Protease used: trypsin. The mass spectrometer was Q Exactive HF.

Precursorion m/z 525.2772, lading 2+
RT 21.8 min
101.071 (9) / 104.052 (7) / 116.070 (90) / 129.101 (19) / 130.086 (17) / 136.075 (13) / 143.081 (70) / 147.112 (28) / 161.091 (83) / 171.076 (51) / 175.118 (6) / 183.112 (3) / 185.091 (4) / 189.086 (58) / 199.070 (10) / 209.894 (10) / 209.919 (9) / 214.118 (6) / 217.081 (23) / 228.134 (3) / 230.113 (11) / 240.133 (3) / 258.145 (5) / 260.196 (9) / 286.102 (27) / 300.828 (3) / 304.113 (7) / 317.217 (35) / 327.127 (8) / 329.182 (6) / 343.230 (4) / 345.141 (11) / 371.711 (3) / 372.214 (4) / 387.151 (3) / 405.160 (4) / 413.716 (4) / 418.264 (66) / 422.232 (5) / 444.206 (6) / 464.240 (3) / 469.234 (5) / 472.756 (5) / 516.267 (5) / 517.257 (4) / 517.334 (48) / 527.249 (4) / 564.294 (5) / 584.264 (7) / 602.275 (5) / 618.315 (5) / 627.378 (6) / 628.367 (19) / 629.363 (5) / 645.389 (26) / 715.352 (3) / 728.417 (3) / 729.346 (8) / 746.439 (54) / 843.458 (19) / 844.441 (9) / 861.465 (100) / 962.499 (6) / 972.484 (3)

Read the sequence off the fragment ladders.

Given a precursor m/z of 525.2772 and a charge of 2+, the neutral mass equals 1048.540 Da.

In the y series, reading runs from the C-terminus and begins at water plus a proton (19.018):
y1 147.112: +128.094 = K
y2 260.196: +113.084 = L/I
y3 317.217: +57.021 = G
y4 418.264: +101.047 = T
y5 517.334: +99.070 = V
y6 645.389: +128.055 = Q
y7 746.439: +101.050 = T
y8 861.465: +115.026 = D
Last y ion to whole peptide (MH+): 188.08 = a gap consistent with S + T

b ions: N-terminus first, starting mass one proton (1.007):
b2 189.086: +188.079 = a gap consistent with G + M, or S + T
b3 304.113: +115.027 = D
b4 405.160: +101.047 = T

Combined: [gap 188.079]DTQVTGLK. These steps give only the mass of each gap. Mass does not tell L from I, so L stands for either.

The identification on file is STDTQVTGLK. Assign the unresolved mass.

188.079: ST, 188.080 by calculation
Its calculated mass is 1048.540 Da, and the precursor gives 1048.540.

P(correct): 99%
Peak annotations: 861.47: y8, 161.09: a2, 418.26: y4, 189.09: b2, 746.44: y7, 171.08: b2-H2O, 517.33: y5, 317.22: y3, 147.11: y1, 286.10: b3-H2O, 645.39: y6, 217.08: int. TD, 843.46: y8-H2O, 628.37: y6-NH3, 129.10: y1-H2O, 130.09: y1-NH3, 345.14: int. DTQ, 230.11: int. TQ, 199.07: int. TD-H2O, 844.44: y8-NH3, 101.07: Q immonium, 260.20: y2, 327.13: int. DTQ-H2O, 304.11: b3, 444.21: int. DTQV, 329.18: int. TQV, 627.38: y6-H2O, 422.23: y8-H2O²⁺, 258.15: int. VTG, 516.27: precursor-H2O²⁺, 472.76: y9-H2O²⁺, 405.16: b4, 240.13: int. VTG-H2O, 228.13: int. QV, 387.15: b4-H2O